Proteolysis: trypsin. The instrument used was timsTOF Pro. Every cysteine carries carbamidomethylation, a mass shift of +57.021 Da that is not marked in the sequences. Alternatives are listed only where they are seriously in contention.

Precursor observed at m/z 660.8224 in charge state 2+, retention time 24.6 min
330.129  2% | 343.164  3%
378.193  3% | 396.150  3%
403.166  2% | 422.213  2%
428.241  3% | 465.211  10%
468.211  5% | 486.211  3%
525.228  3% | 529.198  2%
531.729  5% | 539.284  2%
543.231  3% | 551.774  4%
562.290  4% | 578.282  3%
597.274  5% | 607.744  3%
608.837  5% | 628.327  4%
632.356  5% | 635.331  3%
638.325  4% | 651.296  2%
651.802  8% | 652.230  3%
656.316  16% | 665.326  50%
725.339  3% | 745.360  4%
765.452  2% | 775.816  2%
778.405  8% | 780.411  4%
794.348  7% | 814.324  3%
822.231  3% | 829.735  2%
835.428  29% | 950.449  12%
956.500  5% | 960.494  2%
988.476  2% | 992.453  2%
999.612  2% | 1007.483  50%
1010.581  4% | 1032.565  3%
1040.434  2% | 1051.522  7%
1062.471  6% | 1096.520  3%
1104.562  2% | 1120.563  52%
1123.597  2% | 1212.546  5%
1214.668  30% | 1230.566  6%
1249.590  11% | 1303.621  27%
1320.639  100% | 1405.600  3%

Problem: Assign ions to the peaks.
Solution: y4 at 465.21; y5 at 578.28; y6 at 665.33; y7 at 778.41; y8 at 835.43; y9 at 950.45; y10 at 1007.48; y11 at 1120.56; y12 at 1249.59; b5 at 486.21; b6 at 543.23; b7 at 656.32; y11-H2O++ at 551.77; b5-H2O at 468.21; b6-H2O at 525.23; b7-H2O at 638.33; b8-H2O at 725.34; a7 at 628.33; precursor at 1320.64

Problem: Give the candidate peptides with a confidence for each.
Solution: AELGDGISICASK [0.99]

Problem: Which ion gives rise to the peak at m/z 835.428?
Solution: The ion y8 gives the peak at m/z 835.428; it corresponds to the last 8 residues (GISICASK), charge 1+.

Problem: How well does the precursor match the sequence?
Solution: From the calculated m/z, 660.8268, an error of -6.7 ppm follows.

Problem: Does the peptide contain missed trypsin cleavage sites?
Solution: No missed cleavages.

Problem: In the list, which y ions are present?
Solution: y4, y5, y6, y7, y8, y9, y10, y11 and y12.